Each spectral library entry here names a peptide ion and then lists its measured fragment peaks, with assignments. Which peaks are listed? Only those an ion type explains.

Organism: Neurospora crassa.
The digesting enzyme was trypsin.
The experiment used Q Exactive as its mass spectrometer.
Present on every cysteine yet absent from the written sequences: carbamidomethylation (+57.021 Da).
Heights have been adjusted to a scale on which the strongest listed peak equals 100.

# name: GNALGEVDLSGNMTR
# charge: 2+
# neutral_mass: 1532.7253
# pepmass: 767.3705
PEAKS
155.045;9 [b2-NH3+] 157.134;8 [internal-AL-CO] 158.093;8 [y1-NH3+] 171.113;8 [internal-LG] 172.072;81 [b2+]
175.119;26 [y1+] 185.129;5 [internal-AL] 186.087;10 [internal-NA] 187.071;8 [internal-GE] 201.123;5 [internal-LS]
215.113;6 [a3+] 225.099;5 [b3-H2O+] 226.081;5 [b3-NH3+] 242.150;5 [internal-ALG] 243.109;100 [b3+]
276.167;6 [y2+] 286.137;4 [internal-GEV] 299.171;6 [internal-NAL] 300.156;7 [internal-LGE] 339.166;9 [b4-NH3+]
396.187;5 [b5-NH3+] 504.221;5 [y4-NH3+] 578.273;19 [y5+] 665.303;30 [y6+] 778.386;51 [y7+]
893.413;53 [y8+] 992.482;40 [y9+] 1121.530;11 [y10+] 1160.529;4 [y11-H2O+] 1161.518;5 [y11-NH3+]
1178.545;70 [y11+] 1291.629;9 [y12+]
//
Match probability: 0.99

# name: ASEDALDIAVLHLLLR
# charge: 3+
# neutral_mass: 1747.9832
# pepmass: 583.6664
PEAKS
102.055;46 [imm E] 110.071;15 [imm H] 131.081;45 [a2+] 141.066;28 [b2-H2O+] 143.118;10 [internal-AV-CO]
157.134;26 [internal-AL-CO] 159.076;53 [b2+] 171.113;10 [internal-AV] 175.119;35 [y1+] 185.128;31 [internal-AL]
187.071;24 [internal-DA] 189.087;29 [internal-SE-CO] 199.071;23 [internal-SE-H2O] 201.123;33 [internal-LD-CO] 217.082;30 [internal-SE]
227.065;11 [internal-ED-H2O] 229.118;29 [internal-LD] 245.076;23 [internal-ED] 251.149;13 [internal-LH] 270.108;19 [b3-H2O+]
284.196;11 [internal-IAV] 288.202;14 [y2+] 298.104;11 [internal-EDA-H2O] 300.155;57 [internal-DAL] 316.112;14 [internal-EDA]
326.217;14 [y5++] 332.108;23 [internal-SED] 382.761;12 [y6++] 385.134;9 [b4-H2O+] 401.286;22 [y3+]
403.145;10 [b4+] 413.238;12 [internal-ALDI] 415.181;26 [internal-DALD] 432.293;9 [y7++] 467.813;20 [y8++]
514.371;32 [y4+] 524.354;11 [y9++] 581.870;12 [y10++] 651.430;81 [y5+] 764.513;73 [y6+]
863.581;60 [y7+] 934.618;100 [y8+] 1047.700;26 [y9+] 1162.726;31 [y10+]
//
Match probability: 0.99

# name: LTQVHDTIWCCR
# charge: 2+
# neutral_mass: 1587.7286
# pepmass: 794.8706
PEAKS
101.071;67 [imm Q] 110.072;71 [imm H] 175.119;30 [y1+] 187.144;12 [a2+] 197.129;37 [b2-H2O+]
215.139;10 [b2+] 230.113;24 [internal-TQ] 237.134;14 [internal-VH] 253.093;35 [internal-HD] 318.121;9 [y2-NH3+]
325.187;69 [b3-H2O+] 329.182;10 [internal-TQV] 335.149;16 [y2+] 343.198;28 [b3+] 352.161;8 [internal-VHD]
442.267;9 [b4+] 478.154;12 [y3-NH3+] 495.178;23 [y3+] 551.326;8 [a5+] 565.235;13 [y8-H2O++]
574.242;41 [y8++] 579.322;9 [b5+] 623.775;10 [y9++] 679.288;12 [y10-NH3++] 681.256;59 [y4+]
694.354;9 [b6+] 738.327;11 [y11++] 777.384;9 [b7-H2O+] 895.390;89 [y6+] 992.413;9 [y7-H2O+]
1010.417;100 [y7+] 1130.435;8 [y8-NH3+] 1147.475;100 [y8+] 1246.539;29 [y9+]
//
Match probability: 0.99

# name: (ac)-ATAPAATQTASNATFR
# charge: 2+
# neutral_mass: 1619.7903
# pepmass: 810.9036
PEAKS
141.102;32 [internal-AP-CO] 169.097;50 [internal-AP] 175.119;31 [y1+] 187.108;6 [a2+] 197.092;100 [b2-H2O+]
215.103;44 [b2+] 230.114;6 [internal-TQ] 240.135;58 [internal-APA] 258.146;7 [a3+] 268.130;50 [b3-H2O+]
286.140;28 [b3+] 322.189;7 [y2+] 341.182;14 [internal-TAPA] 383.194;8 [b4+] 423.236;6 [y3+]
454.232;7 [b5+] 469.240;7 [internal-PAATQ] 494.273;6 [y4+] 608.318;7 [y5+] 668.335;6 [y13++]
695.350;17 [y6+] 766.385;21 [y7+] 867.433;31 [y8+] 978.470;6 [y9-NH3+] 995.490;18 [y9+]
1096.540;30 [y10+] 1167.578;18 [y11+] 1238.617;8 [y12+] 1335.670;38 [y13+]
//
Match probability: 0.99

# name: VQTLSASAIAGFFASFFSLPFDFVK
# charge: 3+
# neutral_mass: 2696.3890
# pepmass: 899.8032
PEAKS
120.081;100 [imm F] 129.102;3 [y1-H2O+] 130.086;2 [y1-NH3+] 147.113;11 [y1+] 185.127;2 [internal-AI]
187.144;2 [internal-TL-CO] 207.113;3 [internal-SF-CO] 211.108;10 [b2-NH3+] 215.138;4 [internal-TL] 217.133;8 [internal-PF-CO]
228.134;19 [b2+] 235.108;4 [internal-SF] 242.149;3 [internal-IAG] 245.127;3 [internal-PF] 246.179;4 [y2+]
311.170;9 [b3-H2O+] 329.181;8 [b3+] 360.155;30 [internal-PFD] 393.249;4 [y3+] 424.258;3 [b4-H2O+]
425.240;2 [b4-NH3+] 507.221;16 [internal-PFDF] 606.288;10 [internal-PFDFV] 740.393;4 [b8-H2O+] 752.398;38 [y6+]
758.394;3 [b8+] 865.469;11 [y7+] 871.478;3 [b9+] 952.501;10 [y8+] 999.538;3 [b11+]
1099.571;9 [y9+] 1333.658;3 [y11+]
//
Match probability: 0.99